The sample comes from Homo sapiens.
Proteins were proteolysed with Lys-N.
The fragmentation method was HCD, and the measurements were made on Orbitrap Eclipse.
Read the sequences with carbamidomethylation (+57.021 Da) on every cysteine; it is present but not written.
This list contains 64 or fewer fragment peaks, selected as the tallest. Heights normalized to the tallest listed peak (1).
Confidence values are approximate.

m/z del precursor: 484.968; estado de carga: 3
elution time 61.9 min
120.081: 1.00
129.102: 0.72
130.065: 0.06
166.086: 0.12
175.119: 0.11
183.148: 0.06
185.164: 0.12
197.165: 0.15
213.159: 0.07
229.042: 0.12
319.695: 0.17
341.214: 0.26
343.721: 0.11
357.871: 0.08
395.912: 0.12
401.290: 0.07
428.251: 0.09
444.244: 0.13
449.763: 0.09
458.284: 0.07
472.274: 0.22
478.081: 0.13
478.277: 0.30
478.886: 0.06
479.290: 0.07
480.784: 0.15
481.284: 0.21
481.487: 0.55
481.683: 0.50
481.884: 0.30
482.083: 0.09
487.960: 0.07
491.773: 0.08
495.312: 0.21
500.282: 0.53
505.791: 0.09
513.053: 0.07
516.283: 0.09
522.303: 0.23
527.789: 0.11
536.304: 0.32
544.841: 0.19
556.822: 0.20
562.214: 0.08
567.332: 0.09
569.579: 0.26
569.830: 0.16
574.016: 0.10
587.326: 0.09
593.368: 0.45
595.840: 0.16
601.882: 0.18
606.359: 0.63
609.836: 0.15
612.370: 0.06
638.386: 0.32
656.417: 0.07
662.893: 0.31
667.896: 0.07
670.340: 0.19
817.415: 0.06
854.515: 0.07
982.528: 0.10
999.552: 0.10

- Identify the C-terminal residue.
  Arginine [R].

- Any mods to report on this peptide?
  No modifications to list.

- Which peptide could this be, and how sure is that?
  KIVIPTDLERLR
Confidence: near certain

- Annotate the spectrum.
  175.12 y1, 343.72 y5++, 479.29 precursor-NH3+++, 491.77 y8-NH3++, 500.28 y8++, 556.82 y9++, 606.36 y10++, 662.89 y11++, 982.53 y8-NH3, 999.55 y8
Likely also present: KESVPEFPLSPPK (3+), giving 428.25 y4, 444.24 b4, 638.39 y6, 670.34 b6